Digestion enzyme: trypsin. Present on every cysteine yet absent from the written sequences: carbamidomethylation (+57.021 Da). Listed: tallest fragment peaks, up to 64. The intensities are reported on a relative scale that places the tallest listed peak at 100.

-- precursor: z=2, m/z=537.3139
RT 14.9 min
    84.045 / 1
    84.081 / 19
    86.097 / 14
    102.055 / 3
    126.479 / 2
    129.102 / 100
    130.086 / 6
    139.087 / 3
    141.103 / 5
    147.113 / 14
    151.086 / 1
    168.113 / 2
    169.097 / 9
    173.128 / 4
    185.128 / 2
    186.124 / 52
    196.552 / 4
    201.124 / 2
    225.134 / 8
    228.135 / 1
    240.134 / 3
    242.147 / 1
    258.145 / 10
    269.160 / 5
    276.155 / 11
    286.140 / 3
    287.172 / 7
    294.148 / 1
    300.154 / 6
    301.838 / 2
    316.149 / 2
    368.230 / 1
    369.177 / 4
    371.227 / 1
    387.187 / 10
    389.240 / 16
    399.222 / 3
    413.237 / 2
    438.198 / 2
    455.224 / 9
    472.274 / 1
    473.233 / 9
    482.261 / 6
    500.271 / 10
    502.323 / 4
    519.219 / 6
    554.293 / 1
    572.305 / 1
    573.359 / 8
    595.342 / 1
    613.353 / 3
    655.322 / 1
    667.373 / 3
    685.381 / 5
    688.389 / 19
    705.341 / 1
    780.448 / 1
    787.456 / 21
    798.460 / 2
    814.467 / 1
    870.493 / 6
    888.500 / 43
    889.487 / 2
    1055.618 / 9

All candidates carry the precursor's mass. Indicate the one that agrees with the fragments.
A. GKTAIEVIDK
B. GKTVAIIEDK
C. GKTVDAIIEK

Option C: GKTVDAIIEK. Matched ions (b and y): 5 for A, 6 for B and 12 for C.

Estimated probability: 0.99
Fragment assignments:
| m/z | ion |
|---|---|
| 147.113 | y1 |
| 276.155 | y2 |
| 389.240 | y3 |
| 502.323 | y4 |
| 573.359 | y5 |
| 688.389 | y6 |
| 787.456 | y7 |
| 888.500 | y8 |
| 186.124 | b2 |
| 287.172 | b3 |
| 572.305 | b6 |
| 685.381 | b7 |
| 129.102 | y1-H2O |
| 130.086 | y1-NH3 |
| 258.145 | y2-H2O |
| 371.227 | y3-H2O |
| 870.493 | y8-H2O |
| 168.113 | b2-H2O |
| 169.097 | b2-NH3 |
| 269.160 | b3-H2O |
| 368.230 | b4-H2O |
| 554.293 | b6-H2O |
| 667.373 | b7-H2O |
| 173.128 | TV-CO internal |
| 185.128 | AI internal |
| 201.124 | TV internal |
| 286.140 | VDA internal |
| 300.154 | DAI internal |
| 316.149 | TVD internal |
| 387.187 | TVDA internal |
| 399.222 | VDAI internal |
| 413.237 | DAII internal |
| 84.045 | imm E-H2O |
| 84.081 | imm K-NH3 |
| 86.097 | imm L/I |
| 102.055 | imm E |